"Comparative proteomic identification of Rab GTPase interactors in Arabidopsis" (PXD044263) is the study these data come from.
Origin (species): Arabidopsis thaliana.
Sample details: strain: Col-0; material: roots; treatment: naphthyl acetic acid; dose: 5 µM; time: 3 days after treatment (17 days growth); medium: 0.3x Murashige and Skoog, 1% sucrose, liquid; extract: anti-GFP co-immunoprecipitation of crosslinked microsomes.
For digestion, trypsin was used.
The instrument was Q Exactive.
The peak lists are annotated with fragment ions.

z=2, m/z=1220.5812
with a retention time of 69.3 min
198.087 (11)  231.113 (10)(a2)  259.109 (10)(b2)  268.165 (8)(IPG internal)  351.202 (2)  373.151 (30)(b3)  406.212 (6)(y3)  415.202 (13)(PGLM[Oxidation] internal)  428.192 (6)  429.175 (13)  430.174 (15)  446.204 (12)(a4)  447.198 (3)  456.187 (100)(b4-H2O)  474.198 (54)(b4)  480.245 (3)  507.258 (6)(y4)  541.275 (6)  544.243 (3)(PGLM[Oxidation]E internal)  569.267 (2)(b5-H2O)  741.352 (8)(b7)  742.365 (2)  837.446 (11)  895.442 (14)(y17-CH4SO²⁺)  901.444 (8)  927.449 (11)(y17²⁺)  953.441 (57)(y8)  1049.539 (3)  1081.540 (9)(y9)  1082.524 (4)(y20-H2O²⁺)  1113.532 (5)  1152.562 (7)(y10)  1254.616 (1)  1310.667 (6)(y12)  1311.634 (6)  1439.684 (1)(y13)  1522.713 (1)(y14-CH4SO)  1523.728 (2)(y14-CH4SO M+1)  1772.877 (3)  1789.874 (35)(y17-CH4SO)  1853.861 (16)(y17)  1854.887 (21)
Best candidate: [Gln->pyro-Glu]-QFNTIPGLM[Oxidation]EGTAKPDYATC[Carbamidomethyl]VK
Match probability: 0.99
Other contenders: none found
Modified residues: cyclisation to pyroglutamate on the N-terminus, oxidation on M9 and carbamidomethylation on C20; Molecular formula: C107H166N26O35S2; Matched intensity: 78%; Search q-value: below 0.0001; Residues the ladder does not order: Q1-F2, P6-G7, L8-M9, G11-T12, P15-A18, C20-K22